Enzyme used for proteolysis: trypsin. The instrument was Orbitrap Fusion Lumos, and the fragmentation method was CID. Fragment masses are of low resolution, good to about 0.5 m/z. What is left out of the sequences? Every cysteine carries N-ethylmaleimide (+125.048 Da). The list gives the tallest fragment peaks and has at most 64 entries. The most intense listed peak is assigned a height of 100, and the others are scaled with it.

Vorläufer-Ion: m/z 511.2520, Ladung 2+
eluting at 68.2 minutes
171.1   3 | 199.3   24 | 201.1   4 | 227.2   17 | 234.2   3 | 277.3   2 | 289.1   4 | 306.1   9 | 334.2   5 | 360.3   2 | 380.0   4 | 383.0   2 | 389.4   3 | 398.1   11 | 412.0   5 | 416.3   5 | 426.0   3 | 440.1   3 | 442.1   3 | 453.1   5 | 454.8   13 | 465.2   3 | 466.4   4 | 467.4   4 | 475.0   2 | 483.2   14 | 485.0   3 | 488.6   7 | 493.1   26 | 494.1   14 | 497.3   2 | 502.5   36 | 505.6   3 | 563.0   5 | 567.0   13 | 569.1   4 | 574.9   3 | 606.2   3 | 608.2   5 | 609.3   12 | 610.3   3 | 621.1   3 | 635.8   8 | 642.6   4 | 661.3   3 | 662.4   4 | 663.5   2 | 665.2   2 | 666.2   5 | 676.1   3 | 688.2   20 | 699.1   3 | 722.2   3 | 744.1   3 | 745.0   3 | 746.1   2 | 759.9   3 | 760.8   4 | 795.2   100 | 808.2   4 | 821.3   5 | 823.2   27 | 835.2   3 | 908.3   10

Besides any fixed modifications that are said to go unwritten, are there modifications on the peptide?
No.

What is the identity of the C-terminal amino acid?
Arginine (R).

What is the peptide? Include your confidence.
LLCNFMR (confidence 0.98)

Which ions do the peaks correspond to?
795.2: y5, 502.5: parent-18^2+, 199.3: a2, 688.2: a5, 227.2: b2, 567.0: y4, 454.8: y6^2+, 398.1: y5^2+, 908.3: y6, 306.1: y2, 453.1: y3, 569.1: b4, 699.1: b5-17

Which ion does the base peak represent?
The peak at m/z 795.2 is the ion y5, which here means the last 5 residues (CNFMR), charge 1+.

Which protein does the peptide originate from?
Proteasome subunit alpha type-1 (Psma1, Q9R1P4), residues 83 to 89.

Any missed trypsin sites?
No.

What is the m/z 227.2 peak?
You are looking at b2 at m/z 227.2, which corresponds to the first 2 residues (LL), charge 1+.